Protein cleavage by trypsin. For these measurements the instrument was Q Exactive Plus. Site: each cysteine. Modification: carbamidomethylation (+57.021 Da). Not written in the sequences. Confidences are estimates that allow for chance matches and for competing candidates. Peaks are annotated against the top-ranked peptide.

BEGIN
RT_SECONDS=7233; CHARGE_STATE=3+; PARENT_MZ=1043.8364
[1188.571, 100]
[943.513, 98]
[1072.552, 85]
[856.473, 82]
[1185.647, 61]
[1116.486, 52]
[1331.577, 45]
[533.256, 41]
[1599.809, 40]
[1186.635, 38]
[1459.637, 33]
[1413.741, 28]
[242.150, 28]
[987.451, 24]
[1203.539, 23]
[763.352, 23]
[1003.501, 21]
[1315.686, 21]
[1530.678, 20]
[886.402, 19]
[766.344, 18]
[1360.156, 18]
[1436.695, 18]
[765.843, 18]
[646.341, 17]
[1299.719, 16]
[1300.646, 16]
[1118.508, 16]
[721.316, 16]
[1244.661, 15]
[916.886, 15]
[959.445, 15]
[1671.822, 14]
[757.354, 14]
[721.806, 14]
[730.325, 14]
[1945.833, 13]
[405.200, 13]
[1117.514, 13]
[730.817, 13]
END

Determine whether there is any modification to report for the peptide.
No reportable modification.

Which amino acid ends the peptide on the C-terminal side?
K, lysine.

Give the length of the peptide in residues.
It has 28 residues.

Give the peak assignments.
- y3, 405.20
- y4, 533.26
- y5, 646.34
- y7, 856.47
- y8, 943.51
- y9, 1072.55
- y10, 1185.65
- y12, 1413.74
- y14, 1599.81
- b7, 757.35
- b8, 886.40
- b9, 987.45
- b10, 1116.49
- b11, 1203.54
- b12, 1331.58
- b13, 1459.64
- b13²⁺, 730.33
- b14, 1530.68
- b14²⁺, 765.84
- b13-H2O²⁺, 721.32
- b13-NH3²⁺, 721.81
- int(LQ), 242.15
- b14²⁺ 13C, 766.34

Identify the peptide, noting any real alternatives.
1. SAADQQRETESQQAGEDLLESPLLQEEK [0.99]

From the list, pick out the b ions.
b7, b8, b9, b10, b11, b12, b13 and b14.

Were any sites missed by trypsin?
Number missed: 1, directly after R7.